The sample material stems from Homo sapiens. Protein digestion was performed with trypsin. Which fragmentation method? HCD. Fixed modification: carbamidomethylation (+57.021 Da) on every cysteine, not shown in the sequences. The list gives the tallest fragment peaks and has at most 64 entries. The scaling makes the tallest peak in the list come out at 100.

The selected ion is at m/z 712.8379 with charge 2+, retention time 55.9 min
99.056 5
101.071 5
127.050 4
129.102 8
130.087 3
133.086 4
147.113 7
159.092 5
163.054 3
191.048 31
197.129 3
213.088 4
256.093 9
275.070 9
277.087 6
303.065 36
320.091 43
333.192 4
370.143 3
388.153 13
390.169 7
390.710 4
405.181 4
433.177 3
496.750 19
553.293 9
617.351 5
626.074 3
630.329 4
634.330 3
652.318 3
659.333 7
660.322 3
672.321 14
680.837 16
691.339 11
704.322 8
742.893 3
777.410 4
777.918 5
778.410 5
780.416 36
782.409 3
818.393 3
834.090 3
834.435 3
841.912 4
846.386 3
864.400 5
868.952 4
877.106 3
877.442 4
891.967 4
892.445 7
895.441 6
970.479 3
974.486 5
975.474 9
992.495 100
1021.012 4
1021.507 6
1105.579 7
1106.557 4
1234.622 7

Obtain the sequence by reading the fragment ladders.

The neutral mass calculated from the precursor m/z 712.8379 and charge 2+ is 1423.661 Da.

y ladder, read from the C-terminal end, beginning with water plus a proton (19.018):
y1 147.113: +128.095 = K
y2 333.192: +186.079 = W
y4 617.351: +284.159 = a gap, perhaps Q + R
y5 780.416: +163.065 = Y
y6 895.441: +115.025 = D
y7 992.495: +97.054 = P
y8 1105.579: +113.084 = L/I
y9 1234.622: +129.043 = E
The gap from the last y ion to the whole peptide (MH+) is 190.05, which corresponds to M(+15.99) with the terminal +43.01

b ladder from the N-terminus, baseline proton = 1.007:
b1 191.048: +190.041 = M(+15.99) with the terminal +43.01
b2 320.091: +129.043 = E
b3 433.177: +113.086 = L/I

Together the steps give [Carbamyl]-M[Oxidation]ELPDY<gap 284.159>WK, with each open stretch written as its mass. Leu and Ile weigh the same, so both are written L.

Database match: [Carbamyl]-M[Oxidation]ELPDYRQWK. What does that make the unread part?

284.159: RQ, 284.160 by calculation
Its calculated mass is 1423.655 Da, and the precursor gives 1423.661.

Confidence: 99%
Explained peaks: immonium Q at 101.071 | y1-H2O at 129.102 | y1-NH3 at 130.087 | y1 at 147.113 | immonium W at 159.092 | a1 at 163.054 | b1 at 191.048 | internal-PD at 213.088 | b2-CH4SO at 256.093 | b2 at 320.091 | y2 at 333.192 | y5^2 at 390.710 | a3 at 405.181 | b3 at 433.177 | y7^2 at 496.750 | y8^2 at 553.293 | y4 at 617.351 | precursor-CH4SO^2 at 680.837 | precursor-NH3^2 at 704.322 | y5 at 780.416 | internal-PDYRQW at 846.386 | y6 at 895.441 | y7-H2O at 974.486 | y7-NH3 at 975.474 | y7 at 992.495 | y8 at 1105.579 | y9 at 1234.622